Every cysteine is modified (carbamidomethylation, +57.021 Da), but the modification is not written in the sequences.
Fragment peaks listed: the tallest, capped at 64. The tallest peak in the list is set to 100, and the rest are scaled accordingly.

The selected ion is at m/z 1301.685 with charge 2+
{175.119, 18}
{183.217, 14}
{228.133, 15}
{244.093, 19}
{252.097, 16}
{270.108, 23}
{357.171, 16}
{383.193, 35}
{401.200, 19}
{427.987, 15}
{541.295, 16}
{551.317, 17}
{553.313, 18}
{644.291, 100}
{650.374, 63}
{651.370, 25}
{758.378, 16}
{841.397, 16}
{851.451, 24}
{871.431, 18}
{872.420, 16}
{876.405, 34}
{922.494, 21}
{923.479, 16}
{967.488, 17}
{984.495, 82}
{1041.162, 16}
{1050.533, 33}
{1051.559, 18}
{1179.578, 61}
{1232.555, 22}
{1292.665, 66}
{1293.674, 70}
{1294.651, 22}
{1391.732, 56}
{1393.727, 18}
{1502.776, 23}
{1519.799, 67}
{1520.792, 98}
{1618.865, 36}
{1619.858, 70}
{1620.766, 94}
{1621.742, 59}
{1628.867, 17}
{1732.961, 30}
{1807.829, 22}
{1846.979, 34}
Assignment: (+42.01)-ASSLNELNLVQVLEQASNPQHIR [confident, 99%]
Modified residues: acetylation on the N-terminus
Theoretical neutral mass: 2601.3511 Da
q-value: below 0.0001
Source protein: Importin beta-like protein KAP120 (KAP120, Q02932)
Protein positions: 2-24
Taxon: Saccharomyces cerevisiae
Measured neutral mass: 2601.355 Da
Residues whose order the peaks leave open: A1-L4, N5-E6, L7-N8, S17-N18, Q20-I22
What each peak is:
{175.119, 18} "y(1)"
{183.217, 14} "n/a"
{228.133, 15} "int. LN"
{244.093, 19} "int. NE"
{252.097, 16} "n/a"
{270.108, 23} "b(3)-H2O"
{357.171, 16} "n/a"
{383.193, 35} "b(4)-H2O"
{401.200, 19} "b(4)"
{427.987, 15} "n/a"
{541.295, 16} "n/a"
{551.317, 17} "n/a"
{553.313, 18} "y(4)"
{644.291, 100} "b(6)"
{650.374, 63} "y(5)"
{651.370, 25} "n/a"
{758.378, 16} "n/a"
{841.397, 16} "n/a"
{851.451, 24} "y(7)"
{871.431, 18} "b(8)"
{872.420, 16} "n/a"
{876.405, 34} "n/a"
{922.494, 21} "y(8)"
{923.479, 16} "n/a"
{967.488, 17} "b(9)-NH3"
{984.495, 82} "b(9)"
{1041.162, 16} "n/a"
{1050.533, 33} "y(9)"
{1051.559, 18} "n/a"
{1179.578, 61} "y(10)"
{1232.555, 22} "n/a"
{1292.665, 66} "y(11)"
{1293.674, 70} "b(12)-NH3"
{1294.651, 22} "n/a"
{1391.732, 56} "y(12)"
{1393.727, 18} "n/a"
{1502.776, 23} "y(13)-NH3"
{1519.799, 67} "y(13)"
{1520.792, 98} "y(13) isotope"
{1618.865, 36} "y(14)"
{1619.858, 70} "y(14) isotope"
{1620.766, 94} "n/a"
{1621.742, 59} "n/a"
{1628.867, 17} "n/a"
{1732.961, 30} "n/a"
{1807.829, 22} "n/a"
{1846.979, 34} "n/a"

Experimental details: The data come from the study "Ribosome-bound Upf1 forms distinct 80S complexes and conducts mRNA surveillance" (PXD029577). Sample species: Saccharomyces cerevisiae. The study asks when and how the nonsense-mediated mRNA decay factors Upf1, Upf2 and Upf3 associate with ribosomes in yeast. FLAG-tagged wild-type and mutant Upf proteins were immunopurified with their bound ribosomes, and the input and immunopurified ribosome fractions were analysed by mass spectrometry. Biological triplicates of each strain were measured in technical triplicate. RNase I-digested lysates; anti-FLAG immunopurification of ribosomes; sucrose cushion pelleting; short SDS-PAGE, in-gel trypsin digestion; nanoLC C18 reversed-phase, 60 min gradient; data-dependent HCD MS/MS on Orbitrap Fusion Lumos or Q Exactive. The sample: method: Orbitrap Fusion Lumos, C-terminal FLAG tag dataset. Peptides were produced with trypsin as the protease.